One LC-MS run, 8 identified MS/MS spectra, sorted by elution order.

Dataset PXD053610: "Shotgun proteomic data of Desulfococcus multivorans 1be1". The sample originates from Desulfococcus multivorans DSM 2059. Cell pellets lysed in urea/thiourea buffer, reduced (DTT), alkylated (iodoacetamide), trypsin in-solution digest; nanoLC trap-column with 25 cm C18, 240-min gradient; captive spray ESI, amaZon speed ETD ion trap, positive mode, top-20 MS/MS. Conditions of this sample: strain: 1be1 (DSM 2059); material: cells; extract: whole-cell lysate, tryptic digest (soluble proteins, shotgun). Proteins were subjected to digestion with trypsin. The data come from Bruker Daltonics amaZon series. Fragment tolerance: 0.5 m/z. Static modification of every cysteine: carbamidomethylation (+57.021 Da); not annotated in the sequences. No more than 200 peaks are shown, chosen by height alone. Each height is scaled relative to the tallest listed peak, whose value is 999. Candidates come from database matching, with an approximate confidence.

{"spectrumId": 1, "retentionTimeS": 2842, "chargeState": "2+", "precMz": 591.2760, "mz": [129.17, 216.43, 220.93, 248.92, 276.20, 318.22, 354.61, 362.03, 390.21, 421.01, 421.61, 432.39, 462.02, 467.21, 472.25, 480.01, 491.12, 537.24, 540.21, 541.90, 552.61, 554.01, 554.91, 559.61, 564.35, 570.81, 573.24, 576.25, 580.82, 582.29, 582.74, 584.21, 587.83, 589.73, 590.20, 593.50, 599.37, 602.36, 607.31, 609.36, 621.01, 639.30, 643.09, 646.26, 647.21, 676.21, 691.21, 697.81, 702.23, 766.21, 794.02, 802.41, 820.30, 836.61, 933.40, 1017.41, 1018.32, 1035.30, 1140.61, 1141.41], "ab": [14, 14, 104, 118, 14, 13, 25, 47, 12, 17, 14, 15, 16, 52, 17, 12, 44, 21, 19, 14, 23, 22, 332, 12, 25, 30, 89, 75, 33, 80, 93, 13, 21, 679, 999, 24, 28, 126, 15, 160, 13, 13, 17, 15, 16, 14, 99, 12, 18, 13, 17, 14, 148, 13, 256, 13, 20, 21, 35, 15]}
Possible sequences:
1) TFLEDNDAEK | very high, 99%
PTMs: none; Mass error: +10.7 ppm; Intensity explained: 27%; Protein match: Uncharacterized protein (dsmv_1325, S7V9E0); Species: Desulfococcus multivorans
Fragment assignments: 129.17 y1-H2O, 220.93 a2, 248.92 b2, 276.20 y2, 362.03 b3, 462.02 y4, 467.21 y8 2+, 491.12 b4, 576.25 y5, 582.29 parent-H2O 2+, 691.21 y6, 702.23 b6-H2O, 820.30 y7, 933.40 y8, 1017.41 b9-H2O, 1018.32 b9-NH3, 1035.30 b9

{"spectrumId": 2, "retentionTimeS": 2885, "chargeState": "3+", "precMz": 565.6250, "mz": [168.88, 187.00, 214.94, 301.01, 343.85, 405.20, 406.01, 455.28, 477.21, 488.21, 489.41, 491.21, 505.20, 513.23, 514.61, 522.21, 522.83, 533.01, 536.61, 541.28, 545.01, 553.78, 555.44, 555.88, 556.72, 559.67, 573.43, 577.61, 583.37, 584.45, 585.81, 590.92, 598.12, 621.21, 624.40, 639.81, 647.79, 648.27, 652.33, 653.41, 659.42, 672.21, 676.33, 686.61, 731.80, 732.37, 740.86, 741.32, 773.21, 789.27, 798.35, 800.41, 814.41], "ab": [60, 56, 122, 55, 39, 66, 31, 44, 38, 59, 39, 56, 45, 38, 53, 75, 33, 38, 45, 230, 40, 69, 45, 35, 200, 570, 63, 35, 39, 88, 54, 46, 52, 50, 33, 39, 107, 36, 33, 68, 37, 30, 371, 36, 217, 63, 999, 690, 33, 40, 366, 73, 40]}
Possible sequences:
1) VDEGNVTATRPMYGGK | very high, 99%
PTMs: none; Mass error: +25.8 ppm; Intensity explained: 52%; Protein match: Electron transfer flavoprotein subunit alpha (dsmv_1911, S7TXY0); Species: Desulfococcus multivorans
Fragment assignments: 214.94 b2, 455.28 y8 2+, 541.28 y10 2+, 559.67 parent-H2O 3+, 590.92 y11 2+, 647.79 y12 2+, 652.33 y6, 676.33 y13 2+, 731.80 y14-H2O 2+, 740.86 y14 2+, 798.35 y15 2+

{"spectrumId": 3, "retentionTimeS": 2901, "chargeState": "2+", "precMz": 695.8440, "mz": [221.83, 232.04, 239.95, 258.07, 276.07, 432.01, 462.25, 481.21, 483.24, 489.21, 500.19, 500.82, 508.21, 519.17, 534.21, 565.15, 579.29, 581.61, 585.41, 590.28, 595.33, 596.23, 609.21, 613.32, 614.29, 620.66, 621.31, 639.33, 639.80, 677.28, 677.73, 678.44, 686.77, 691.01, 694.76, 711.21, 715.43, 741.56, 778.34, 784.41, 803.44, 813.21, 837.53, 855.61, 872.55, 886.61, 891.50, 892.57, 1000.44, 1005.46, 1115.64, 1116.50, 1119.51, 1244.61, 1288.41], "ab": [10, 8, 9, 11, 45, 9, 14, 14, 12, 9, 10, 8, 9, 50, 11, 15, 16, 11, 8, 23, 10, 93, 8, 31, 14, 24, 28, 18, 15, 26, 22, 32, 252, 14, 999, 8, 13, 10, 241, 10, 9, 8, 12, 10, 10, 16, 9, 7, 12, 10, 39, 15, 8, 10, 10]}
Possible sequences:
1) LSANNITSAGADEK | very high, 99%
PTMs: none; Mass error: -0.1 ppm; Intensity explained: 42%; Protein match: Uncharacterized protein (dsmv_1644, S7VDH2); Species: Desulfococcus multivorans
Fragment assignments: 258.07 y2-H2O, 276.07 y2, 462.25 y4, 483.24 b5-NH3, 500.19 b5, 519.17 y5, 585.41 a6, 590.28 y6, 595.33 b6-H2O, 596.23 b6-NH3 or y12 2+, 613.32 b6, 614.29 b6 M+1, 639.33 y13 2+, 677.28 y7, 686.77 parent-H2O 2+, 778.34 y8, 784.41 b8-NH3, 872.55 b9, 891.50 y9, 1000.44 b11, 1005.46 y10, 1115.64 b12, 1116.50 b12 M+1, 1119.51 y11, 1244.61 b13

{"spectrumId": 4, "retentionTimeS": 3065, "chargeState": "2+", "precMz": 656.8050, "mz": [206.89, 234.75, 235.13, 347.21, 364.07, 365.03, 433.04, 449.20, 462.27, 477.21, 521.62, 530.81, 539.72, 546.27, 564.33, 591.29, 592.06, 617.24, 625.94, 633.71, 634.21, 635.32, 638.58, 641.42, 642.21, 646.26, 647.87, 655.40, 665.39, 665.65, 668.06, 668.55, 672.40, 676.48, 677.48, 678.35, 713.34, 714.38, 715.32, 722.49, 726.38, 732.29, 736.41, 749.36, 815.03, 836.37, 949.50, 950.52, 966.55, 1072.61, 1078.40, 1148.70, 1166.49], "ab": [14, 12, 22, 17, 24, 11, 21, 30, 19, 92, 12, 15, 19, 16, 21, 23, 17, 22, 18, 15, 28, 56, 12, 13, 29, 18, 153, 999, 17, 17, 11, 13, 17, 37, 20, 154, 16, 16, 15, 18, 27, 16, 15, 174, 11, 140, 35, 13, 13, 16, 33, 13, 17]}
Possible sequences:
1) YAEISASEDTVK | very high, 99%
PTMs: none; Mass error: -18.3 ppm; Intensity explained: 43%; Protein match: Toxic anion resistance family protein (dsmv_3398, S7TC39); Species: Desulfococcus multivorans
Fragment assignments: 235.13 b2, 347.21 y3, 364.07 b3, 449.20 a4, 462.27 y4, 477.21 b4, 539.72 y10 2+, 546.27 b5-H2O, 564.33 b5, 591.29 y5, 617.24 b6-H2O, 635.32 b6, 647.87 parent-H2O 2+, 678.35 y6, 722.49 b7, 749.36 y7, 836.37 y8, 949.50 y9, 950.52 y9 M+1, 966.55 b9, 1078.40 y10, 1148.70 b11-H2O, 1166.49 b11

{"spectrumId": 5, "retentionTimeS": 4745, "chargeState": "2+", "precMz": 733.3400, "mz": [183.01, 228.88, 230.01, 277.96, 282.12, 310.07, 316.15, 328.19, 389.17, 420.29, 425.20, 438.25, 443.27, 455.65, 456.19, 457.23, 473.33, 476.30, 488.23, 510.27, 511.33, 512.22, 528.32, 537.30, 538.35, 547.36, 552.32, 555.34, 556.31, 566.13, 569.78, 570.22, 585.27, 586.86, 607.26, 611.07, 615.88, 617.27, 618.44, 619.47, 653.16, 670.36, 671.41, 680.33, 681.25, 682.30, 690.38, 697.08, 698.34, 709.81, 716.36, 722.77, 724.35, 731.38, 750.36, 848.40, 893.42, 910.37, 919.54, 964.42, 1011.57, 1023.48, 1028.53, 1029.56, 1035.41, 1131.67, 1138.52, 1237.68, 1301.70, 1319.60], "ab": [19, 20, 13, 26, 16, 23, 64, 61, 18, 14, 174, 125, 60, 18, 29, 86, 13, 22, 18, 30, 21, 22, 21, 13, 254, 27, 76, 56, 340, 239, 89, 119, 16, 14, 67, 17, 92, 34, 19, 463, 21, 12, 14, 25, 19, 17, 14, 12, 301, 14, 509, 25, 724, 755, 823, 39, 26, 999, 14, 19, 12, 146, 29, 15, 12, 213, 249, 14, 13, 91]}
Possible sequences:
1) EVVDLCPTNCMK | very high, 99%
PTMs: only the fixed ones; Mass error: +16.6 ppm; Intensity explained: 70%; Protein match: Sulfite reductase, dissimilatory-type alpha subunit (dsmv_2205, S7TVX7); Species: Desulfococcus multivorans
Fragment assignments: 310.07 b3-H2O, 328.19 b3, 425.20 b4-H2O, 438.25 y3, 443.27 b4, 512.22 y8 2+, 528.32 a5, 538.35 b5-H2O, 552.32 y4, 556.31 b5, 570.22 y9 2+, 619.47 y10 2+, 698.34 b6-H2O, 716.36 b6, 724.35 parent-H2O 2+, 750.36 y6, 893.42 y7-NH3, 910.37 y7, 1023.48 y8, 1028.53 b9, 1029.56 b9 M+1, 1138.52 y9, 1319.60 b11

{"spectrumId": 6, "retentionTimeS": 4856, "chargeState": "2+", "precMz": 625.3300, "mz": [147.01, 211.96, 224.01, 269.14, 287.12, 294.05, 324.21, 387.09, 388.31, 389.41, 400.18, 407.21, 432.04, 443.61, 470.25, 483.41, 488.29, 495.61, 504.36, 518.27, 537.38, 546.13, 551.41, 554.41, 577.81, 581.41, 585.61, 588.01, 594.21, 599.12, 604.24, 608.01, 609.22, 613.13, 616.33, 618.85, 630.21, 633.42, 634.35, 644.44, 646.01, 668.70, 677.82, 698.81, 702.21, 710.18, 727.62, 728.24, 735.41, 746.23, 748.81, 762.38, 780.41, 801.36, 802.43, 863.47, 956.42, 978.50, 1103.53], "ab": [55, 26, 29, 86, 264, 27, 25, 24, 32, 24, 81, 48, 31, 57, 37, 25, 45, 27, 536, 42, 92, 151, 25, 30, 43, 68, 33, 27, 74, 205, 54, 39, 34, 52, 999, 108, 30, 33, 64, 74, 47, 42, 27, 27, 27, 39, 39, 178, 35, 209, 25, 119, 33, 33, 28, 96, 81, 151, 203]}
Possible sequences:
1) GTIDTEEPIFK | very high, 99%
PTMs: none; Mass error: +17.3 ppm; Intensity explained: 63%; Protein match: Putative GAF sensor protein (dsmv_3156, S7TDS1); Species: Desulfococcus multivorans
Fragment assignments: 147.01 y1, 294.05 y2, 387.09 b4, 407.21 y3, 470.25 b5-H2O, 488.29 b5, 504.36 y4, 537.38 y9-H2O 2+, 546.13 y9 2+, 599.12 b6-H2O, 616.33 parent-H2O 2+, 633.42 y5, 728.24 b7-H2O, 746.23 b7, 762.38 y6, 863.47 y7, 956.42 b9, 978.50 y8, 1103.53 b10

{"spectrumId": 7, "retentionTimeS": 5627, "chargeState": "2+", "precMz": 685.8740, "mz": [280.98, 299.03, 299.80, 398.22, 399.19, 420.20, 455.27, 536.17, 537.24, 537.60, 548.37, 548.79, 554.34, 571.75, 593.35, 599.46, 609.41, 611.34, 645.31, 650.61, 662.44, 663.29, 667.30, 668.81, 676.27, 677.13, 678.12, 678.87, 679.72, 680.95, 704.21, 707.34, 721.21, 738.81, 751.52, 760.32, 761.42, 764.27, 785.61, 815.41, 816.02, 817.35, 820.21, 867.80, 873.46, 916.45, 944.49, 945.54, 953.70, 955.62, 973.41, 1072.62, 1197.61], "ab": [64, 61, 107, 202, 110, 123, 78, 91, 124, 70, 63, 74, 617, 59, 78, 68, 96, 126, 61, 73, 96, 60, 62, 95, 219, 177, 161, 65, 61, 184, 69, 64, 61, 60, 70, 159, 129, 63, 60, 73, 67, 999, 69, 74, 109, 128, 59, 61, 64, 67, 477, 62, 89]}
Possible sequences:
1) VGAAVGVGPDMLER | very high, 99%
PTMs: none; Mass error: +22.6 ppm; Intensity explained: 51%; Protein match: Inosine-5'-monophosphate dehydrogenase (guaB, S7VEW6); Species: Desulfococcus multivorans
Fragment assignments: 299.03 b4, 398.22 b5, 455.27 b6, 537.24 y10 2+ or b7-NH3, 548.37 y4, 554.34 b7, 593.35 b8-H2O, 611.34 b8, 645.31 y5-H2O, 663.29 y5, 760.32 y6, 817.35 y7, 916.45 y8, 973.41 y9, 1072.62 y10, 1197.61 y12-NH3

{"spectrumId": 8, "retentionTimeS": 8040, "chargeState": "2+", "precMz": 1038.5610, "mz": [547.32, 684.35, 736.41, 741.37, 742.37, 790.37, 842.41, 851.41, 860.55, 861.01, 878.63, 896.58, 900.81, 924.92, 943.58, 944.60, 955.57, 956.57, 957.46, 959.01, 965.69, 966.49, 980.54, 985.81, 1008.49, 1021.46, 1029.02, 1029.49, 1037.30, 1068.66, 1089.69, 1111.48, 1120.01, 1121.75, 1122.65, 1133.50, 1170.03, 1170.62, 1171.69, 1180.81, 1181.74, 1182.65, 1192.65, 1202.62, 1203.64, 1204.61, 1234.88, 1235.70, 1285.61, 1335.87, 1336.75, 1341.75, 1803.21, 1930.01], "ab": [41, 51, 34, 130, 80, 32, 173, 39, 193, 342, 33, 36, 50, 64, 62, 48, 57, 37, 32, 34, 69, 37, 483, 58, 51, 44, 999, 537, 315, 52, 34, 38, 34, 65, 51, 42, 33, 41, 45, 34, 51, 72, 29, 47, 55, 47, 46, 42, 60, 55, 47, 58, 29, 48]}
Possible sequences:
1) DIQPEAQIILLTGHATVEK | very high, 99%
PTMs: none; Mass error: -9.1 ppm; Intensity explained: 35%; Protein match: Response regulator receiver protein (dsmv_3179, S7TDD0); Species: Desulfococcus multivorans
Fragment assignments: 547.32 y5, 684.35 y6, 741.37 y7, 742.37 y7 M+1, 842.41 y8, 860.55 y16 2+, 878.63 b8-NH3, 955.57 y9, 956.57 y9 M+1, 1008.49 b9, 1029.49 parent-H2O 2+, 1068.66 y10, 1121.75 b10, 1122.65 b10 M+1, 1181.74 y11, 1234.88 b11, 1235.70 b11 M+1, 1335.87 b12, 1336.75 b12 M+1, 1930.01 b18